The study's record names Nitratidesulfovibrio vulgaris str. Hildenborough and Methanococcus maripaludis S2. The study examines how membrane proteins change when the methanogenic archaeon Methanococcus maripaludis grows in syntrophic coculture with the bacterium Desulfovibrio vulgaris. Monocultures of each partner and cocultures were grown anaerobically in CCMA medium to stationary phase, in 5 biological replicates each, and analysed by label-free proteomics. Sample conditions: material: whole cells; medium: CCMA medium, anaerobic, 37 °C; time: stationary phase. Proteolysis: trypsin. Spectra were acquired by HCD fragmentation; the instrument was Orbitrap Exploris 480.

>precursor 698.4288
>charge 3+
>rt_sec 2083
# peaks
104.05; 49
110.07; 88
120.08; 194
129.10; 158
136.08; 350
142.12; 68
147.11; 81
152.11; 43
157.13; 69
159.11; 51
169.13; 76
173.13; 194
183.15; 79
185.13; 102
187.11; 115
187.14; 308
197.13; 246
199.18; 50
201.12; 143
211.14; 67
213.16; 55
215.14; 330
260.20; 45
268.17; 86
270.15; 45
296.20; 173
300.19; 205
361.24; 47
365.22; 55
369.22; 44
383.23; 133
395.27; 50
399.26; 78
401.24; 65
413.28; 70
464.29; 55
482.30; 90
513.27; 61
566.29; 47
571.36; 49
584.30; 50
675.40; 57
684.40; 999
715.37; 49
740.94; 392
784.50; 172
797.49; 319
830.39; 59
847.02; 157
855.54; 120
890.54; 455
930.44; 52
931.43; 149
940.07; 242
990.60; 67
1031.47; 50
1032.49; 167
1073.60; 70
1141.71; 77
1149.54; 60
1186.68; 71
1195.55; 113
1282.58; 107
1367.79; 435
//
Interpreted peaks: 147.11: y1 +K, 260.20: y2 +L, 361.24: y3 +T, 784.50: y8, 855.54: y9 +A, 1141.71: y12 +GTK, 571.36: y12^2+, 1367.79: y14 +PE, 684.40: y14^2+, 740.94: y15^2+ +L, 797.49: y16^2+ +L, 847.02: y17^2+ +V, 890.54: y18^2+ +S, 940.07: y19^2+ +V, 990.60: y20^2+ +T, 215.14: b2 +LT, 401.24: b4 +VS, 129.10: y1-18, 300.19: y6-17^2+, 675.40: y14-18^2+, 197.13: b2-18, 296.20: b3-18, 383.23: b4-18, 482.30: b5-18, 187.14: a2, 157.13: internal AL-28, 159.11: internal VS-28, 173.13: internal TV-28, 183.15: internal LP-28, 185.13: internal AL, 187.11: internal VS, 201.12: internal TV, 211.14: internal LP, 213.16: internal VL, 399.26: internal VSVL, 413.28: internal SVLL, 513.27: internal PEGTK
Plausible peptides:
1. LTVSVLLPEGTKAPALAATLK [very strong]
Chemical formula: C96H169N23O28
Theoretical neutral mass: 2092.2507 Da
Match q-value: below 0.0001
Taxon: Nitratidesulfovibrio vulgaris
Residues whose order the peaks leave open: P8-E9, G10-K12, P14-A18